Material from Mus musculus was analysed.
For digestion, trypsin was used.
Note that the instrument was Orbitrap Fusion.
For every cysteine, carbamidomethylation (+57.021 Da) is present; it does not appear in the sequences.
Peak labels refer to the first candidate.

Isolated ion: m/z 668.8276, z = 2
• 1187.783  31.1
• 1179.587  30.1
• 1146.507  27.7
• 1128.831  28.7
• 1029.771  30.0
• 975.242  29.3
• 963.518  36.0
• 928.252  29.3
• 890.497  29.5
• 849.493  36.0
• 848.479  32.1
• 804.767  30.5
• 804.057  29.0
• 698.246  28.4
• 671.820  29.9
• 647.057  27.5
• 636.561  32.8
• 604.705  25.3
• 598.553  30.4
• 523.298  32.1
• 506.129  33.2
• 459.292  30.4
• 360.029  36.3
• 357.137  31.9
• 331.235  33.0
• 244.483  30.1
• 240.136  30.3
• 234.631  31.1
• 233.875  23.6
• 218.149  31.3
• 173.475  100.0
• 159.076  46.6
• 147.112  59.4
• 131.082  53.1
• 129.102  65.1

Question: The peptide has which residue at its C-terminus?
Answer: Lysine (K)

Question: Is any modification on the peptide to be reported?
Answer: The answer is no.

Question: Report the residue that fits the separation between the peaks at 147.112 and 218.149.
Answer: Difference 71.037, in line with alanine (A) (residue mass 71.037).

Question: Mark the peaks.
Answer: y1 147.11, y2 218.15, y3 331.24, y4 459.29, y7 848.48, b2 159.08, y1-H2O 129.10, b4-H2O 357.14, a2 131.08

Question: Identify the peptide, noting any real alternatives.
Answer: SASENNFQQLAK 0.99

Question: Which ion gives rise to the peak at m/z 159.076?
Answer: For m/z 159.076, the assignment is b2: the first 2 residues (SA), charge 1+.

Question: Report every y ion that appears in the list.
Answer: y1, y2, y3, y4 and y7.